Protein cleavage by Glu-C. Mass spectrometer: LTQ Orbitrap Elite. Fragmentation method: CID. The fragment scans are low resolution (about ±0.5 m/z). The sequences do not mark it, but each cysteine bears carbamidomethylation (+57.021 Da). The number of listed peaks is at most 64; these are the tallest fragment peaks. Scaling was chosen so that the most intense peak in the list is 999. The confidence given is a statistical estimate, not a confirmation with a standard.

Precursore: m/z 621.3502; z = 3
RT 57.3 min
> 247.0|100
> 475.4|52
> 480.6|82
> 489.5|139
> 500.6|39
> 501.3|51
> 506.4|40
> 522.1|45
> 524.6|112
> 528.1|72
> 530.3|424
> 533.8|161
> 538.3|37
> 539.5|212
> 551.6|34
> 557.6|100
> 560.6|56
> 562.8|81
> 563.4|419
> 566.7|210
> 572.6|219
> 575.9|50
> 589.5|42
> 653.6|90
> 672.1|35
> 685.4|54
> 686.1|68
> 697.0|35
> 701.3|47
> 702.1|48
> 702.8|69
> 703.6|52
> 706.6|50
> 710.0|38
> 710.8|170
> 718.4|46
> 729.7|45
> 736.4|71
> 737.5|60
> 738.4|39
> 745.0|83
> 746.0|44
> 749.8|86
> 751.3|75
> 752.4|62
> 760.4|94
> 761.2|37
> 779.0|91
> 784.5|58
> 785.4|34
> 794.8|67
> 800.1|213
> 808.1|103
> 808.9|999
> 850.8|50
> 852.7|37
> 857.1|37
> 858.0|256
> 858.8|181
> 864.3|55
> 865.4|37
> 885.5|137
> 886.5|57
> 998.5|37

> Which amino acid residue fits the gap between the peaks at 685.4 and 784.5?
Gap: 99.1 | Match: valine (V) | Residue mass: 99.1

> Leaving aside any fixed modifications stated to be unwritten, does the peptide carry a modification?
None to report.

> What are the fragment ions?
247.0 (y2 +VE) | 685.4 (y6) | 784.5 (y7 +V) | 885.5 (y8 +T) | 998.5 (y9 +I) | 745.0 (y13 2+) | 852.7 (y15 2+ +SK) | 736.4 (b7) | 864.3 (b8 +K) | 489.5 (b9 2+ +I) | 589.5 (b11 2+ +TV) | 653.6 (b12 2+ +K) | 710.8 (b13 2+ +N) | 858.0 (b16 2+ +PVV) | 572.6 (b16 3+) | 718.4 (b7-H2O) | 480.6 (b9-H2O 2+) | 808.9 (y14 2+ or b15 2+) | 785.4 (y7 isotope) | 865.4 (b8 isotope) | 886.5 (y8 isotope)

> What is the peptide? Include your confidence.
ASSKSFQKITVKNPVVE
Confidence in the match: almost certain, 99%
Also possible: none